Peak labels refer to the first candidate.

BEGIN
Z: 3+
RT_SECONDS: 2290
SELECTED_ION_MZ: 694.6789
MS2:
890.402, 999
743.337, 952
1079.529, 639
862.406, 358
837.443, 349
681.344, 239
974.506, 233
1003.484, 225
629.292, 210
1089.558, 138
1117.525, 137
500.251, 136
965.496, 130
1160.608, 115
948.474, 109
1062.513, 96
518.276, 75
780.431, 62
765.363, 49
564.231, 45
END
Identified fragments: 500.251 b4, 518.276 y4, 629.292 b5, 681.344 y5, 743.337 b6, 837.443 y7, 862.406 a7, 890.402 b7, 948.474 y8-NH3, 965.496 y8, 1003.484 b8, 1062.513 y9-NH3, 1079.529 y9, 1117.525 b9
Proposed sequence: REDVENFINQGVYEIEK
Assignment confidence: 0.99
Modifications: none | Monoisotopic mass: 2081.0065 Da | Matched intensity: 88%

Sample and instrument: The biological material was derived from Arabidopsis thaliana. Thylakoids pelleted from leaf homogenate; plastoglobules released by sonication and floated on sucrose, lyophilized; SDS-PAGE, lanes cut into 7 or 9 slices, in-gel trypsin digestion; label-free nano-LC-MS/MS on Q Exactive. Sample conditions: strain: Col-0; time: 2.5 weeks growth; medium: soil, 16 hour photoperiod. Cleavage enzyme: trypsin. Which instrument? Q Exactive.